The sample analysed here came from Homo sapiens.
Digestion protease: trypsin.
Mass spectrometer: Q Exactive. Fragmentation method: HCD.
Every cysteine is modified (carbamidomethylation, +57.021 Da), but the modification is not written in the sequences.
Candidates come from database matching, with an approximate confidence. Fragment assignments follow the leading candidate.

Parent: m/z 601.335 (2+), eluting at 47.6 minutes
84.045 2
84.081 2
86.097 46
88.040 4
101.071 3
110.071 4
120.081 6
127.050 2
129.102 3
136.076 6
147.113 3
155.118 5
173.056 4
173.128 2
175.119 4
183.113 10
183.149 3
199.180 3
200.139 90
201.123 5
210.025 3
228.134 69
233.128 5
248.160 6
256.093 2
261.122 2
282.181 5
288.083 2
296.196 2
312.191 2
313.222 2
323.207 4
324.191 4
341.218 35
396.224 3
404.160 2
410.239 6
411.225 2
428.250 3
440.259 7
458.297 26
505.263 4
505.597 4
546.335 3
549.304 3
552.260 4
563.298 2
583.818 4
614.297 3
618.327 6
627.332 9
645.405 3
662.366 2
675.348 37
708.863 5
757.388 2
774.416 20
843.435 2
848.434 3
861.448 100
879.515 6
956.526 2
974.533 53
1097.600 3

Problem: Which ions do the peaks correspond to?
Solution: 147.113 = y1 +K | 248.160 = y2 +T | 458.297 = y4 +PI | 618.327 = y5 +C | 675.348 = y6 +G | 774.416 = y7 +V | 861.448 = y8 +S | 974.533 = y9 +I | 228.134 = b2 +NL | 341.218 = b3 +I | 428.250 = b4 +S | 129.102 = y1-H2O | 757.388 = y7-NH3 | 843.435 = y8-H2O | 956.526 = y9-H2O | 323.207 = b3-H2O | 324.191 = b3-NH3 | 410.239 = b4-H2O | 411.225 = b4-NH3 | 200.139 = a2 | 313.222 = a3 | 173.128 = int(IS-CO) | 183.113 = int(IS-H2O) | 201.123 = int(IS) | 312.191 = int(PIT) | 404.160 = int(SVGC) | 84.081 = imm. K-NH3 | 86.097 = imm. L/I

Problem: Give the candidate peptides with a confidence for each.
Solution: NLISVGCPITK [confident]

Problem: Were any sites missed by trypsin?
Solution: No missed sites.

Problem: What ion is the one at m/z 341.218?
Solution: m/z 341.218 is labelled b3, which refers to the first 3 residues (NLI), charge 1+.

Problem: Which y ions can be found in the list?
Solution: y1, y2, y4, y5, y6, y7, y8 and y9.

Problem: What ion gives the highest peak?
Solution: The m/z 861.448 peak is y8, meaning the last 8 residues (SVGCPITK), charge 1+.